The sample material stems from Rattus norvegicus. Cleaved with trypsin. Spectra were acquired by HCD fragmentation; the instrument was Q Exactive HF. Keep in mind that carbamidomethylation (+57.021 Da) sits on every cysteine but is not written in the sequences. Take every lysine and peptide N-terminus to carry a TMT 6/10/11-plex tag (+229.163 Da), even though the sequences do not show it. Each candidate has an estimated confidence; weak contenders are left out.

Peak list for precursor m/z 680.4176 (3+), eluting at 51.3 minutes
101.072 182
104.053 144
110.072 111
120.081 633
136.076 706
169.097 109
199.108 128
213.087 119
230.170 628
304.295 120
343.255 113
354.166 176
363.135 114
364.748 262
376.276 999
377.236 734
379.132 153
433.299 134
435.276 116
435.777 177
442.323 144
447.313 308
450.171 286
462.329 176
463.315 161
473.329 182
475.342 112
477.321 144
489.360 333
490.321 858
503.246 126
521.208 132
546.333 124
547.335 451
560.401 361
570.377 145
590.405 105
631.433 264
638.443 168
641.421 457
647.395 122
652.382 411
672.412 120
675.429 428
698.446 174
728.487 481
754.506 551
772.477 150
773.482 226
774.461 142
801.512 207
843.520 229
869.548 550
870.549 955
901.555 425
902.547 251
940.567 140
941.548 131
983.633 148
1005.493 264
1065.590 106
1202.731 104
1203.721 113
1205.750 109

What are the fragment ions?
376.28 y1, 120.08 imm. F, 230.17 whole tag, 754.51 b5, 728.49 y5, 641.42 b4, 560.40 y3, 489.36 y2, 631.43 y4, 364.75 y5 2+, 843.52 y6, 101.07 imm. Q, 570.38 b3, 442.32 b2, 940.57 y7, 343.26 b1

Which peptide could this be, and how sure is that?
LVQAIFPTPDPAALK (0.99)

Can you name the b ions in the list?
b1, b2, b3, b4 and b5.

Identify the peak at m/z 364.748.
At m/z 364.748: y5 2+, corresponding to the last 5 residues (PAALK), charge 2+.